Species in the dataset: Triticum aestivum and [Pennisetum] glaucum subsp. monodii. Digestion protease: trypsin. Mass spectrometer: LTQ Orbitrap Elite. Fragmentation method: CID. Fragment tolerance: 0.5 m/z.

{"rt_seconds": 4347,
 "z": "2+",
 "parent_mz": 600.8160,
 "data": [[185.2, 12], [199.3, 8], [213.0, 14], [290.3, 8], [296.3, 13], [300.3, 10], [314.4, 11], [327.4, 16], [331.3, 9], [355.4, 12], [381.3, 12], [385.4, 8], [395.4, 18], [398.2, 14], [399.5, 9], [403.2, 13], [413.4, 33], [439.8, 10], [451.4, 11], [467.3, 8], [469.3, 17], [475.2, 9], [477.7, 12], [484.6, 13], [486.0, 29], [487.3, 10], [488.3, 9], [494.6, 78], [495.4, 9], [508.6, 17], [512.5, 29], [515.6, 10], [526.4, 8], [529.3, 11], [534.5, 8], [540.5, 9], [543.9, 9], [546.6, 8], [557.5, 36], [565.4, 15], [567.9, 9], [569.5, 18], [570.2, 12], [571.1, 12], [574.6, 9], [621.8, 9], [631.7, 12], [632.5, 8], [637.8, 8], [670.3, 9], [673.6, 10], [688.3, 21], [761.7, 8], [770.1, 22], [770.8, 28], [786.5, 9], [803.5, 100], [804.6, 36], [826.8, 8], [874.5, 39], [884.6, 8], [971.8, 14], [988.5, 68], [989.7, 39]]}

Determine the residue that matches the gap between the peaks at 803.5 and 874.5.
A difference of 71.0 is observed; it matches alanine (A), residue mass 71.0.

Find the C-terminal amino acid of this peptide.
Arginine, i.e. R.

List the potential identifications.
{"LVNADGDLLDR": "99%"}

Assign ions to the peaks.
185.2 is a2; 213.0 is b2; 290.3 is y2; 327.4 is b3; 381.3 is b4-NH3; 398.2 is b4; 403.2 is y3; 494.6 is y9++; 688.3 is y6; 803.5 is y7; 804.6 is y7 isotope; 874.5 is y8; 988.5 is y9

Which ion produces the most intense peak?
m/z 803.5: y7, the last 7 residues (DGDLLDR), charge 1+.

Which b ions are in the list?
b2, b3 and b4.